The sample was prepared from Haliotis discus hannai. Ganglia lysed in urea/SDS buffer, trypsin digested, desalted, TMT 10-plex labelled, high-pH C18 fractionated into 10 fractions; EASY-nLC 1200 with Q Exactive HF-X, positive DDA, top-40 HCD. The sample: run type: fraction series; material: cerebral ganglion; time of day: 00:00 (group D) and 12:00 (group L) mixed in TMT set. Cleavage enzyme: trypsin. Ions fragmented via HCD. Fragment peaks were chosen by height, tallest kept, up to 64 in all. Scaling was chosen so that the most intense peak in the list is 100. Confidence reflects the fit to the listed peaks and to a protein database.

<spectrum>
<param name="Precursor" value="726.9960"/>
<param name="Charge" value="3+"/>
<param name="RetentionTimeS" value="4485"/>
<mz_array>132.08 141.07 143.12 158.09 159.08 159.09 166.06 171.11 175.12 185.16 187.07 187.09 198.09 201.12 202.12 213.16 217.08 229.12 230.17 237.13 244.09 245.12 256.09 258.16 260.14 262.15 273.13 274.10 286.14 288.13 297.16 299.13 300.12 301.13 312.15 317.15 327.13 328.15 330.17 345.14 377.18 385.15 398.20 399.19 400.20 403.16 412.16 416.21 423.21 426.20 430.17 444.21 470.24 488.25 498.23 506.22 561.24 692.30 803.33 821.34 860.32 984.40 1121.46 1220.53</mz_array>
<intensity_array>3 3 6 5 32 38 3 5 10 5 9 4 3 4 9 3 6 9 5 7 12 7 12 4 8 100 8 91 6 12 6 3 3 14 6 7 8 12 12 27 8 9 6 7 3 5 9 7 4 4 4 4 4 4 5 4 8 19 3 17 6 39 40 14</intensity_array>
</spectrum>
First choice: TGDAVLDTWVHYEWEDSR
Confidence: very strong
Calculated mass: 2177.9654 Da
Mass error: +0.3 ppm
Intensity explained: 88%
From protein: Acetylcholine binding protein 2 (B3SNJ8)
Protein positions: 72-89
Residues the ladder does not order: T1-G2, L6-W9
Fragment annotation:
141.07: b2-18
143.12: int AV-28
158.09: y1-17
159.08: b2
159.09: imm W
171.11: int AV
175.12: y1
185.16: int VL-28
187.07: int DA
201.12: int LD-28
213.16: int VL
217.08: int DT
229.12: int LD
237.13: int VH
244.09: int GDA
245.12: y2-17
256.09: b3-18
260.14: int TW-28
262.15: y2
273.13: int HY-28
274.10: b3
286.14: int DAV
288.13: int TW
301.13: int HY
312.15: int LDT-18
317.15: a4
327.13: b4-18
330.17: int LDT
345.14: b4
377.18: y3
385.15: int DTW-18
400.20: int VHY
403.16: int DTW
412.16: int HYE-18
416.21: a5
423.21: int WVH
426.20: b5-18
430.17: int HYE
444.21: b5
506.22: y4
561.24: y8^2
692.30: y5
803.33: y6-18
821.34: y6
984.40: y7
1121.46: y8
1220.53: y9